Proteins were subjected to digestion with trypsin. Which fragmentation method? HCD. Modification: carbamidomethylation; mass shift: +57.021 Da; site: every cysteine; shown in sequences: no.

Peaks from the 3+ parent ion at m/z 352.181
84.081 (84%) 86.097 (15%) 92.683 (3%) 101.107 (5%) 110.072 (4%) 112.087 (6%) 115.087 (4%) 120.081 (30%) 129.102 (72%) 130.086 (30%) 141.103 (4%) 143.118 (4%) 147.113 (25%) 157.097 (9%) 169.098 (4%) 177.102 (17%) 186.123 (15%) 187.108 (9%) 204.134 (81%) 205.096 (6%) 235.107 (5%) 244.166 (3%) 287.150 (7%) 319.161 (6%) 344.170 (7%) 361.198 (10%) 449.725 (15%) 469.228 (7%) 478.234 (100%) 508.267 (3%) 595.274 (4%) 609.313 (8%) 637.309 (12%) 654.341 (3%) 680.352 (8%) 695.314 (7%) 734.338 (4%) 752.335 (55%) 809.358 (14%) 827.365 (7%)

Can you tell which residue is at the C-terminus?
The residue is lysine (K).

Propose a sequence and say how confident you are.
VGFRFEDGK
ID confidence: near certain, 99%

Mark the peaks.
147.113: y(1) +K | 204.134: y(2) +G | 319.161: y(3) +D | 595.274: y(5) +FE | 449.725: y(7)^2 +FR | 478.234: y(8)^2 +G | 157.097: b(2) +VG | 130.086: y(1)-NH3 | 186.123: y(2)-H2O | 187.108: y(2)-NH3 | 469.228: y(8)-H2O^2 | 129.102: a(2) | 177.102: internal-GF-CO | 205.096: internal-GF | 361.198: internal-GFR | 508.267: internal-GFRF | 84.081: immonium K-NH3 | 101.107: immonium K | 112.087: immonium R-NH3 | 120.081: immonium F